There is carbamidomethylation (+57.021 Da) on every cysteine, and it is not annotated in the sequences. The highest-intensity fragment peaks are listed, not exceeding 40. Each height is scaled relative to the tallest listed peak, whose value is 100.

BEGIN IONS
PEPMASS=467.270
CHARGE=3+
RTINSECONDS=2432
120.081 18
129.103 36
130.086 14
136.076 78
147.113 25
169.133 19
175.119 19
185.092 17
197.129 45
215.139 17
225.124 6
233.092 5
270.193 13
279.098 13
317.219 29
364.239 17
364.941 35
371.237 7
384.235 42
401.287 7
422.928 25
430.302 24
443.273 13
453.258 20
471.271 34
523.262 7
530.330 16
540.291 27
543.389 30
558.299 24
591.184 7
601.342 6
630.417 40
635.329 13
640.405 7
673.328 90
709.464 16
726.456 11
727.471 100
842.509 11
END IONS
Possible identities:
1. RLNSSDPSLIGLK: high
Modifications: none | Formula: C60H106N18O20 | Share of listed intensity explained: 63% | Protein's organism: Homo sapiens
Assignments:
* 727.47 = y(7)
* 673.33 = b(6)
* 384.24 = b(3)
* 630.42 = y(6)
* 129.10 = y(1)-H2O
* 471.27 = b(4)
* 543.39 = y(5)
* 317.22 = y(3)
* 540.29 = b(5)-H2O
* 147.11 = y(1)
* 430.30 = y(4)
* 558.30 = b(5)
* 453.26 = b(4)-H2O
* 364.24 = y(7)++
* 185.09 = int(PS)
* 709.46 = y(7)-H2O
* 130.09 = y(1)-NH3
* 443.27 = a(4)
* 270.19 = b(2)
* 842.51 = y(8)

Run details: Material from Homo sapiens was analysed. Peptides were fragmented with HCD.